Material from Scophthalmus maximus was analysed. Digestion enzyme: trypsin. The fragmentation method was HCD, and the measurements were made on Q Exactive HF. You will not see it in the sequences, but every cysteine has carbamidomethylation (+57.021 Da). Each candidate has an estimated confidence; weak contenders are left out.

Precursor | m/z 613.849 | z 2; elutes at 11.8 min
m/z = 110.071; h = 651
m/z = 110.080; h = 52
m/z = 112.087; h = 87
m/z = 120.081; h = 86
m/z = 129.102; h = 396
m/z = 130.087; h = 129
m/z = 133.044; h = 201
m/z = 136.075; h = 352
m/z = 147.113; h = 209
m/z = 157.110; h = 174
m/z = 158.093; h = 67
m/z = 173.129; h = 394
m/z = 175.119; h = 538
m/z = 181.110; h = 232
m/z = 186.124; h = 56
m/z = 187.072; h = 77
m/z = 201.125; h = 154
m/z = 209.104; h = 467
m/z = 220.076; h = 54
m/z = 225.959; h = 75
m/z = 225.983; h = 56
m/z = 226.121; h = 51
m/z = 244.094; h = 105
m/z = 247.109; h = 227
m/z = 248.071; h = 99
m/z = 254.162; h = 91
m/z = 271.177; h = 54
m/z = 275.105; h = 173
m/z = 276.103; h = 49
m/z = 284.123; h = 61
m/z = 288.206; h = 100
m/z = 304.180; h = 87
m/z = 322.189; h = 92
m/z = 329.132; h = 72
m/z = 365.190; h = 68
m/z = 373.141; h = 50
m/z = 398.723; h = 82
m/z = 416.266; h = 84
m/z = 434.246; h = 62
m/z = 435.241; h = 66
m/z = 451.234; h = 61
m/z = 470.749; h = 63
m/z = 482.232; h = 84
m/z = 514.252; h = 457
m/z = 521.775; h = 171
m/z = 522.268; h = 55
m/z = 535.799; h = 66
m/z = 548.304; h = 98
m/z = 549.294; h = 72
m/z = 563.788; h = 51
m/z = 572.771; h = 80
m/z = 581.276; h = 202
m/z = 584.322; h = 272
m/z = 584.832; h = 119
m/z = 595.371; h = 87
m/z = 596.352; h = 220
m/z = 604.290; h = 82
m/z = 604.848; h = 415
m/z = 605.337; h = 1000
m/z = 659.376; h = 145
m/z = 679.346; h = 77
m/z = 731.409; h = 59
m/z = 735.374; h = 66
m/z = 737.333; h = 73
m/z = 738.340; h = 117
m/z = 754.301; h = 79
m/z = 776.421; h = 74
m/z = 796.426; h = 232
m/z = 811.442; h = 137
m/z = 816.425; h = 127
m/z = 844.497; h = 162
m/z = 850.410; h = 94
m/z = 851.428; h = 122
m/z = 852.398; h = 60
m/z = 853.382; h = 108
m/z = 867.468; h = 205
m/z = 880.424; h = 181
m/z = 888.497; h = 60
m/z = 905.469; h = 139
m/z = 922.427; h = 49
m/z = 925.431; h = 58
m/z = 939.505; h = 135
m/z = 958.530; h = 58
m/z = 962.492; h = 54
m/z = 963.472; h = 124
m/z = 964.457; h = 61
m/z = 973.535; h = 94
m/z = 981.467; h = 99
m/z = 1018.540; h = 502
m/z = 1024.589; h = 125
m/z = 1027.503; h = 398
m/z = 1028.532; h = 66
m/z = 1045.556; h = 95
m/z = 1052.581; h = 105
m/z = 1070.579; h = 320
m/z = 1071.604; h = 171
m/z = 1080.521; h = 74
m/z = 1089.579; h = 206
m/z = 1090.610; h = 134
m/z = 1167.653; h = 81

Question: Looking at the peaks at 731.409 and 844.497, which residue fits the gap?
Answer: Delta = 113.088; match: leucine or isoleucine (L/I) (residue mass 113.084).

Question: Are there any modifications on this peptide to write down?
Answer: No, nothing to report.

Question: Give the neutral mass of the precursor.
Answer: Mass (neutral) 1225.683 Da, computed as (m/z − 1.00728) × 2.

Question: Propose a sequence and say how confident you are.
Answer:
1) RPEIVSEQIR | almost certain, 99%

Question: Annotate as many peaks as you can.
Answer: 605.337 precursor-17^2 | 175.119 y1 | 604.848 precursor-18^2 | 1070.579 y9 | 157.110 y1-18 | 844.497 y7 | 811.442 b7 | 939.505 b8 | 1024.589 a9 | 1052.581 b9 | 288.206 y2 | 973.535 y8 | 254.162 b2 | 112.087 immonium R-17 | 595.371 b5 | 416.266 y3 | 365.190 b3-18 | 158.093 y1-17 | 535.799 y9^2 | 731.409 y6 | 271.177 y2-17

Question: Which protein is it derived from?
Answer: ER membrane protein complex subunit 1 (emc1, A0A8D3AIJ1), residues 857 to 866; the same sequence is also encoded elsewhere (other genes: 1).

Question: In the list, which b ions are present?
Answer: b2, b5, b7, b8 and b9.

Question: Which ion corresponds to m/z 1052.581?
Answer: Ion b9 is the peak at m/z 1052.581: the first 9 residues (RPEIVSEQI), charge 1+.

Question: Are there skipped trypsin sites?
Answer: The peptide contains none.